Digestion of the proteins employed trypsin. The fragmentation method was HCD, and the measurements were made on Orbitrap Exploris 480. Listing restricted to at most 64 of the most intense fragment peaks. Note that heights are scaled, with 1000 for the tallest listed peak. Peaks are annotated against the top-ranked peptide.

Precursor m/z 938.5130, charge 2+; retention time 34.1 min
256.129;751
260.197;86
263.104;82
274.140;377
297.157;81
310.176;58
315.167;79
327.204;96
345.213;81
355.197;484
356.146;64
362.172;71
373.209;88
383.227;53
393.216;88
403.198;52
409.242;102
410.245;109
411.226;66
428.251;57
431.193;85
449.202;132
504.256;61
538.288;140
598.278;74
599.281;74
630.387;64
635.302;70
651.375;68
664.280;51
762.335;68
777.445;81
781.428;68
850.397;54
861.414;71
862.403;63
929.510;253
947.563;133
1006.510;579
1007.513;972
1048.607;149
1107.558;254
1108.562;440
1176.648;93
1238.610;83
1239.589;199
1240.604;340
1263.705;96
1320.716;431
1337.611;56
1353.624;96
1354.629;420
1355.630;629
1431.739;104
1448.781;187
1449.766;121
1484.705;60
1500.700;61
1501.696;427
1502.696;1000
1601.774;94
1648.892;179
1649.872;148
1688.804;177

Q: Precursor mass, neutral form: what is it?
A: Computed: 1875.011 Da. Method: (m/z − 1.00728) × 2.

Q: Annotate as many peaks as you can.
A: 260.197 [y2] | 630.387 [y5] | 777.445 [y6] | 947.563 [y8] | 1048.607 [y9] | 1176.648 [y10] | 1263.705 [y11] | 1320.716 [y12] | 1448.781 [y13] | 781.428 [y14 2+] | 1648.892 [y15] | 315.167 [b3] | 428.251 [b4] | 1431.739 [y13-NH3] | 297.157 [b3-H2O] | 410.245 [b4-H2O] | 411.226 [b4-NH3] | 929.510 [parent-H2O 2+]

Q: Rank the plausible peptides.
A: QVSLQGSQTGLFEQILK, 0.99
Further peaks fit a co-eluting peptide: SVSVFDMTPEELEYVK (2+, m/z 936.95): 274.140 [b3] | 373.209 [b4] | 409.242 [y3] | 538.288 [y4] | 635.302 [b6] | 651.375 [y5] | 1006.510 [y8] | 1107.558 [y9] | 1353.624 [y11] | 1500.700 [y12]